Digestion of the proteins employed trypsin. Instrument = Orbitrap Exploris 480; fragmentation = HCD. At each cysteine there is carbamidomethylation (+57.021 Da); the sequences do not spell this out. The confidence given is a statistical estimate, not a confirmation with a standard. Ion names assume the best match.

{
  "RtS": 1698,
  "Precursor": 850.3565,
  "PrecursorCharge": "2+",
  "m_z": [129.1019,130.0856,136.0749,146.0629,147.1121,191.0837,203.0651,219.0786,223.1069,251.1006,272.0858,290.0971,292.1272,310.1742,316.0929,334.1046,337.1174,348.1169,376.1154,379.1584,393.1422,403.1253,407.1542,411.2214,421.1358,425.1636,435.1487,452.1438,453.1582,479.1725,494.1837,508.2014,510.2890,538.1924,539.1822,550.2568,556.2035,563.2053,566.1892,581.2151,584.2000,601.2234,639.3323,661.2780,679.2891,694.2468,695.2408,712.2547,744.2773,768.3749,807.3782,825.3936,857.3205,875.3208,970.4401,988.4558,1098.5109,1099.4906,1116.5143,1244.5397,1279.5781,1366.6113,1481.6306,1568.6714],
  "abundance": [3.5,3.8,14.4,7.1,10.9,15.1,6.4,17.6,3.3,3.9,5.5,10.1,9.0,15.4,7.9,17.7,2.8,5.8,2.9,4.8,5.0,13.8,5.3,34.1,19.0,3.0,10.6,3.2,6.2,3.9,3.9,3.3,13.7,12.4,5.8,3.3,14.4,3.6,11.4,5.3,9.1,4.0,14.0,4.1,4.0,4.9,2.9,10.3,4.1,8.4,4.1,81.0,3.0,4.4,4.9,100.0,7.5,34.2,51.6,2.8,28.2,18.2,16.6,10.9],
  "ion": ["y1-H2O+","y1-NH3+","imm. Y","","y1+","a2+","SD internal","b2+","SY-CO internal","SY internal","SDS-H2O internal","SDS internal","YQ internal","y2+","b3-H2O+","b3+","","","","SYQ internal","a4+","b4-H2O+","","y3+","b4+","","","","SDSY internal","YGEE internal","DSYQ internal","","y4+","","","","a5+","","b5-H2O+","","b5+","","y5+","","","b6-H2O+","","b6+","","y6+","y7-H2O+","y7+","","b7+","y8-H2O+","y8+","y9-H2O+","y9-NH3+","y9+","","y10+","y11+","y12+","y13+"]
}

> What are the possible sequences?
MSDSYQYGEEVTYK (0.99)

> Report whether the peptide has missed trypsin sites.
No missed cleavages.